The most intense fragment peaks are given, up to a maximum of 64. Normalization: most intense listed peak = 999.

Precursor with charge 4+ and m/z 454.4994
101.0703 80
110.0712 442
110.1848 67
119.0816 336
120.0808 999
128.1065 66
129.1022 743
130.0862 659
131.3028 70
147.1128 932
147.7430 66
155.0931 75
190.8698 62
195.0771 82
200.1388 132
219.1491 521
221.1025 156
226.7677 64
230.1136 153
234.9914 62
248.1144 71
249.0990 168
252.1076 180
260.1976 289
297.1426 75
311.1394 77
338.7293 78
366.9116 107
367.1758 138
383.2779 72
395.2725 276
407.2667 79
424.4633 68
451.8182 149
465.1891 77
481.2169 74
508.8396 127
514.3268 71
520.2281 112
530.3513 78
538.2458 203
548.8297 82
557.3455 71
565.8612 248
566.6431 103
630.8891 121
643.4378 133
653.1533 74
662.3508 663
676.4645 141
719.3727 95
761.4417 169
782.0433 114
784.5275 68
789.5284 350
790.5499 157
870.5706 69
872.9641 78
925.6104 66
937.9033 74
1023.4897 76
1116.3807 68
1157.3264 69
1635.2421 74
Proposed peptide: TQHNGM(+15.99)NNIIRLFLK (99%)
Modified residues: oxidation on M6; Calculated monoisotopic mass: 1813.9621 Da; Mass error: +3.5 ppm; Share of listed intensity explained: 56%; Backbone bonds with an ion: 12 of 14; From protein: E3 ubiquitin-protein ligase HUWE1 (HUWE1, Q7Z6Z7); Protein's organism: Homo sapiens; Measured neutral mass: 1813.968 Da; Stretches of unproven order: T1-Q2, R11-L12
Ion assignments:
101.0703 80 imm Q
110.0712 442 imm H
110.1848 67 unassigned
119.0816 336 unassigned
120.0808 999 imm F
128.1065 66 unassigned
129.1022 743 y1-H2O+
130.0862 659 y1-NH3+
131.3028 70 unassigned
147.1128 932 y1+
147.7430 66 unassigned
155.0931 75 unassigned
190.8698 62 unassigned
195.0771 82 unassigned
200.1388 132 unassigned
219.1491 521 unassigned
221.1025 156 unassigned
226.7677 64 unassigned
230.1136 153 b2+
234.9914 62 unassigned
248.1144 71 unassigned
249.0990 168 unassigned
252.1076 180 internal HN
260.1976 289 y2+
297.1426 75 unassigned
311.1394 77 unassigned
338.7293 78 y5++
366.9116 107 unassigned
367.1758 138 b3+
383.2779 72 internal IIR
395.2725 276 y6++
407.2667 79 y3+
424.4633 68 unassigned
451.8182 149 y7++
465.1891 77 unassigned
481.2169 74 b4+
508.8396 127 y8++
514.3268 71 unassigned
520.2281 112 b5-H2O+
530.3513 78 unassigned
538.2458 203 b5+
548.8297 82 unassigned
557.3455 71 y9-NH3++
565.8612 248 y9++
566.6431 103 unassigned
630.8891 121 unassigned
643.4378 133 unassigned
653.1533 74 unassigned
662.3508 663 unassigned
676.4645 141 unassigned
719.3727 95 unassigned
761.4417 169 unassigned
782.0433 114 unassigned
784.5275 68 unassigned
789.5284 350 y6+
790.5499 157 unassigned
870.5706 69 unassigned
872.9641 78 unassigned
925.6104 66 unassigned
937.9033 74 unassigned
1023.4897 76 unassigned
1116.3807 68 unassigned
1157.3264 69 unassigned
1635.2421 74 unassigned

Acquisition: Material from Homo sapiens was analysed. Cleaved with trypsin. The peptide ions were fragmented by HCD.